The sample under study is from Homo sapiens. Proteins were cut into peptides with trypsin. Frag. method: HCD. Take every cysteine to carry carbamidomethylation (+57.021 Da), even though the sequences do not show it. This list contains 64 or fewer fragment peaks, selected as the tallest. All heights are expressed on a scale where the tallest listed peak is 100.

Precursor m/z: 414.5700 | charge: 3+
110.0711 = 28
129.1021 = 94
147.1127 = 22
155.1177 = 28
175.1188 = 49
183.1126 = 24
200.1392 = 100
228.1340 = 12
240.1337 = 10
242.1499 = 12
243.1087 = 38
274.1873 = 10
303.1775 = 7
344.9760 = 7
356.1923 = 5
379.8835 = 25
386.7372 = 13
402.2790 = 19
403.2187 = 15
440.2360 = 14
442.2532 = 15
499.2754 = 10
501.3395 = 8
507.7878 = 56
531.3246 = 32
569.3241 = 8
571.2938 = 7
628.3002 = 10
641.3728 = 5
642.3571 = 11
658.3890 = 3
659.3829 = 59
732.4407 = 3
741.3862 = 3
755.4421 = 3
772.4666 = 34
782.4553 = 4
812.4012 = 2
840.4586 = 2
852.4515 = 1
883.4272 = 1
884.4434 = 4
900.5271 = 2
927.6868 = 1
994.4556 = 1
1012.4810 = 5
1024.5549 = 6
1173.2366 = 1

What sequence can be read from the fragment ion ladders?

The precursor sits at m/z 414.5700 with charge 3+, so the neutral mass is 1240.688 Da.

For the y series, read from the C-terminus and start from water plus a proton (19.018):
y1 175.1188: +156.1010 = R
y2 274.1873: +99.0685 = V
y3 402.2790: +128.0917 = K
y4 531.3246: +129.0456 = E
y5 659.3829: +128.0583 = Q
y6 772.4666: +113.0837 = L/I
y7 900.5271: +128.0605 = Q
What remains between the final y ion and the whole peptide (MH+)? 341.17 = an unassigned stretch

Combined: {341.17}QLQEKVR. These steps give only the mass of each gap. Leu and Ile weigh the same, so both are written L.

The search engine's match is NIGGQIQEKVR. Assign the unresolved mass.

341.17 Da is NIGG, whose residues add up to 341.170.
Total: 1240.689 Da calculated, 1240.688 Da from the precursor.

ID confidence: very high
Peaks accounted for:
y1 175.1188
a2 200.1392
b2 228.1340
internal QI 242.1499
internal GGQ 243.1087
y2 274.1873
internal IGGQ 356.1923
y6(2+) 386.7372
y3 402.2790
y7-NH3(2+) 442.2532
y9-NH3(2+) 499.2754
y9(2+) 507.7878
y4 531.3246
y5-H2O 641.3728
y5-NH3 642.3571
y5 659.3829
y6-NH3 755.4421
y6 772.4666
y7 900.5271